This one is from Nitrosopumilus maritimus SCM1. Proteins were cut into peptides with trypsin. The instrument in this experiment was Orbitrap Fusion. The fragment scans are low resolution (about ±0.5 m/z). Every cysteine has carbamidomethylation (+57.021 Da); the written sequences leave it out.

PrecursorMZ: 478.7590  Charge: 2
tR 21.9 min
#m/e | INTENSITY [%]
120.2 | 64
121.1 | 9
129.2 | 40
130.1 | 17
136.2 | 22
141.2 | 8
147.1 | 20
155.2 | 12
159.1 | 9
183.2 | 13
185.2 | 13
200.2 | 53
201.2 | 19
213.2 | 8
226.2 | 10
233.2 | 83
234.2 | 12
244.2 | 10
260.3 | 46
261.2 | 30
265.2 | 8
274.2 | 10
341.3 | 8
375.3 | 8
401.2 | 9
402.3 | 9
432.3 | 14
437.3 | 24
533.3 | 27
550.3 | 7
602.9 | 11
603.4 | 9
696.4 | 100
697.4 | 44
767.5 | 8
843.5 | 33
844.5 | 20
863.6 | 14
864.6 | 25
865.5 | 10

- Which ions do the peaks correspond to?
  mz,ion
120.2,imm. F
129.2,y1-H2O
136.2,imm. Y
147.1,y1
233.2,a2
260.3,y2
261.2,b2
375.3,y3
432.3,y4
533.3,y5
696.4,y6
843.5,y7
844.5,y7 iso1

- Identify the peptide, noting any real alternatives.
    LFYTGDIK [99%]

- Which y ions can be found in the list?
  y1, y2, y3, y4, y5, y6 and y7.

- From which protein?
  Beta-lactamase domain protein (Nmar_1539, A9A4Y1), residues 157 to 164.

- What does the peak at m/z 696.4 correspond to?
  m/z 696.4 is labelled y6, which refers to the last 6 residues (YTGDIK), charge 1+.

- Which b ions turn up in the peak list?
  b2.